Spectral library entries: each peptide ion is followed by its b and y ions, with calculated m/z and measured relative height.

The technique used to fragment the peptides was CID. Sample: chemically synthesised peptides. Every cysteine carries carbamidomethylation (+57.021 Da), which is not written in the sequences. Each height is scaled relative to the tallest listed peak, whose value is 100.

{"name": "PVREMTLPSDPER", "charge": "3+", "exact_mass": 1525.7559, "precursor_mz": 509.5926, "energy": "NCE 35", "Mz": [175.119, 177.118, 197.128, 201.111, 241.640, 258.624, 302.140, 304.162, 307.160, 350.667, 353.230, 357.684, 401.214, 407.209, 414.226, 462.752, 482.272, 506.268, 516.241, 523.253, 563.782, 603.273, 612.308, 613.313, 665.825, 676.829, 700.326, 714.360, 715.359, 813.410, 827.444, 914.458, 1011.529, 1045.498, 1126.556], "ab": [1, 1, 1, 1, 1, 1, 1, 1, 2, 100, 4, 6, 19, 6, 33, 5, 2, 1, 3, 1, 8, 10, 1, 5, 1, 1, 58, 11, 5, 1, 42, 1, 1, 1, 1], "label": ["y1", "b3++", "b2", "y3++", "b4++", "y4++", "y5++", "y2", "b5++", "y6++", "b3", "b6++", "y3", "y7++", "b7++", "b8++", "b4", "b9++", "y4", "y9++", "b10++", "y5", "b11++", "b5", "y11++", "b12++", "y6", "b6", "y12++", "y7", "b7", "y8", "b9", "y9", "b10"]}

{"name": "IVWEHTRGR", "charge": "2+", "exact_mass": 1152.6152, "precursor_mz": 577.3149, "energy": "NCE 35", "Mz": [175.119, 213.160, 232.140, 245.148, 313.678, 333.174, 378.199, 388.242, 399.239, 461.748, 471.239, 489.289, 490.259, 520.773, 528.282, 626.348, 665.341, 755.391, 766.388, 922.489, 941.470, 979.511, 1040.538], "ab": [7, 14, 19, 2, 68, 3, 13, 11, 12, 7, 100, 16, 24, 33, 34, 34, 10, 14, 14, 16, 15, 20, 2], "label": ["y1", "b2", "y2", "y4++", "y5++", "b5++", "y6++", "y3", "b3", "b7++", "y7++", "y4", "b8++", "y8++", "b4", "y5", "b5", "y6", "b6", "b7", "y7", "b8", "y8"]}

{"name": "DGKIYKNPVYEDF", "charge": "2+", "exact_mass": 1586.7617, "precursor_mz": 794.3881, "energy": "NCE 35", "Mz": [281.113, 301.151, 353.200, 410.156, 410.222, 414.235, 506.243, 508.282, 573.219, 577.298, 587.774, 589.814, 644.316, 654.335, 672.288, 705.393, 708.364, 711.849, 736.875, 769.340, 819.436, 883.383, 916.489, 1011.478, 1015.557, 1174.542, 1178.620, 1287.626, 1307.663, 1422.690, 1472.742], "ab": [4, 3, 1, 3, 3, 14, 1, 2, 13, 14, 1, 5, 1, 19, 2, 11, 11, 100, 22, 27, 9, 11, 2, 11, 33, 22, 19, 8, 3, 1, 1], "label": ["y2", "b3", "b6++", "y3", "b7++", "b4", "y8++", "b9++", "y4", "b5", "y9++", "b10++", "y10++", "b11++", "y5", "b6", "y11++", "b12++", "y12++", "y6", "b7", "y7", "b8", "y8", "b9", "y9", "b10", "y10", "b11", "b12", "y12"]}

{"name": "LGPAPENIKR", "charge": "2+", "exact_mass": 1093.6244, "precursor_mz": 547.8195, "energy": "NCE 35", "Mz": [171.113, 175.119, 268.166, 303.214, 330.195, 339.203, 378.722, 414.240, 416.298, 436.255, 462.767, 491.277, 530.341, 565.298, 659.383, 679.341, 756.436, 792.425, 827.473, 920.520, 924.526, 981.548], "ab": [1, 3, 5, 2, 1, 8, 22, 3, 1, 1, 100, 53, 14, 2, 2, 1, 77, 3, 5, 3, 3, 1], "label": ["b2", "y1", "b3", "y2", "y5++", "b4", "y6++", "y7++", "y3", "b5", "y8++", "y9++", "y4", "b6", "y5", "b7", "y6", "b8", "y7", "b9", "y8", "y9"]}